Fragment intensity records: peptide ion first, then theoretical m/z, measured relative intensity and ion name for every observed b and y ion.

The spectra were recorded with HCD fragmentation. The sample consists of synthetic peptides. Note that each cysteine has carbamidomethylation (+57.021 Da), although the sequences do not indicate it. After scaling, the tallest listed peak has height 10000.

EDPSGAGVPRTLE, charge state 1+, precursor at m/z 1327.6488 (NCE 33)
<peaks>
614.242 (100) b7
615.346 (500) y5
713.310 (200) b8
1083.579 (10000) y11
1198.606 (200) y12
</peaks>

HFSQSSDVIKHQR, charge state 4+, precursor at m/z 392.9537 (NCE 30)
<peaks>
175.119 (4500) y1
220.622 (1700) y3 2+
284.669 (1801) y4 2+
285.135 (8101) b2
303.178 (2700) y2
341.211 (3601) y5 2+
372.167 (2800) b3
390.746 (3101) y6 2+
440.236 (10000) y3
448.259 (5200) y7 2+
491.775 (3899) y8 2+
500.225 (1801) b4
501.238 (500) b9 2+
535.291 (2400) y9 2+
568.331 (8301) y4
587.257 (400) b5
681.415 (3999) y5
780.484 (600) y6
</peaks>

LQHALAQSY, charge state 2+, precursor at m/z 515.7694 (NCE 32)
<peaks>
182.081 (10000) y1
242.150 (500) b2
269.113 (7500) y2
282.169 (200) b5 2+
317.687 (300) b6 2+
379.209 (2700) b3
381.716 (400) b7 2+
397.172 (200) y3
425.233 (200) b8 2+
450.246 (4199) b4
563.330 (3501) b5
634.367 (3701) b6
762.426 (1600) b7
849.458 (500) b8
</peaks>

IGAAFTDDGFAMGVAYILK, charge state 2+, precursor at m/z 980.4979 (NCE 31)
<peaks>
147.113 (1899) y1
171.113 (3999) b2
242.150 (10000) b3
260.197 (4099) y2
313.187 (4600) b4
373.281 (2700) y3
460.255 (1500) b5
483.278 (300) y9 2+
536.344 (3701) y4
561.303 (300) b6
607.381 (5298) y5
676.330 (200) b7
706.450 (700) y6
763.471 (5000) y7
791.357 (700) b8
894.512 (3000) y8
965.549 (4900) y9
995.447 (300) b10
1066.484 (400) b11
1112.617 (1100) y10
1169.639 (3501) y11
1254.546 (300) b13
1284.666 (2300) y12
1399.693 (3000) y13
1424.651 (200) b15
1500.740 (3301) y14
1647.809 (900) y15
</peaks>

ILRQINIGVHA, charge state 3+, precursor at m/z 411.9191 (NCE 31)
<peaks>
227.114 (10000) y2
227.175 (700) b2
256.171 (700) b4 2+
326.182 (700) y3
369.735 (600) b6 2+
383.204 (4199) y4
383.277 (1100) b3
496.288 (2500) y5
504.291 (2000) y9 2+
511.335 (3601) b4
560.833 (4600) y10 2+
610.331 (1300) y6
624.419 (1600) b5
738.462 (3101) b6
</peaks>

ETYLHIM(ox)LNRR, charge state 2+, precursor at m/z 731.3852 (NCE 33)
<peaks>
175.119 (10000) y1
231.098 (833) b2
394.161 (2500) b3
558.347 (833) y4
644.304 (4167) b5
666.864 (1666) y10 2+
757.388 (2500) b6
</peaks>

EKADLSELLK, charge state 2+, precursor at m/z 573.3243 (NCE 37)
<peaks>
147.113 (5601) y1
258.145 (1000) b2
260.197 (3999) y2
329.182 (1500) b3
373.281 (2900) y3
387.187 (600) b7 2+
444.209 (400) b4
502.324 (1200) y4
508.803 (1700) y9 2+
557.293 (200) b5
589.356 (3899) y5
644.325 (500) b6
702.440 (3601) y6
773.368 (700) b7
817.467 (4500) y7
886.452 (500) b8
888.504 (10000) y8
999.536 (200) b9
</peaks>

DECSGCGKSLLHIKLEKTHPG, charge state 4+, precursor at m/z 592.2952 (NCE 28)
<peaks>
173.092 (2253) y2
245.077 (2253) b2
405.107 (423) b3
455.261 (282) y8 2+
511.803 (282) y9 2+
539.294 (141) y5
580.333 (423) y10 2+
606.673 (282) y16 3+
625.680 (1691) y17 3+
636.875 (141) y11 2+
654.691 (4365) y18 3+
668.336 (141) y6
708.035 (10000) y19 3+
732.030 (423) b19 3+
736.933 (282) y13 2+
751.049 (282) y20 3+
781.420 (423) y7
829.491 (141) y15 2+
909.515 (423) y8
938.017 (141) y17 2+
</peaks>

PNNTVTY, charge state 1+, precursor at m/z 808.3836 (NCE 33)
<peaks>
182.081 (233) y1
212.103 (7324) b2
283.129 (1163) y2
326.146 (10000) b3
427.194 (9067) b4
526.262 (1976) b5
627.310 (465) b6
</peaks>

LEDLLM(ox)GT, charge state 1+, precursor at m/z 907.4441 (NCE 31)
<peaks>
243.134 (1200) b2
324.122 (1801) y3
358.161 (10000) b3
437.206 (1100) y4
471.245 (3899) b4
584.329 (1400) b5
731.364 (400) b6
</peaks>

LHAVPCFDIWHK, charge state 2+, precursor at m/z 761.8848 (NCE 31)
<peaks>
147.113 (400) y1
251.150 (7202) b2
284.172 (1400) y2
322.187 (10000) b3
421.256 (2100) b4
470.251 (1500) y3
551.761 (300) y8 2+
583.335 (400) y4
705.343 (900) y11 2+
1102.514 (5000) y8
1201.582 (1000) y9
1272.619 (1801) y10
</peaks>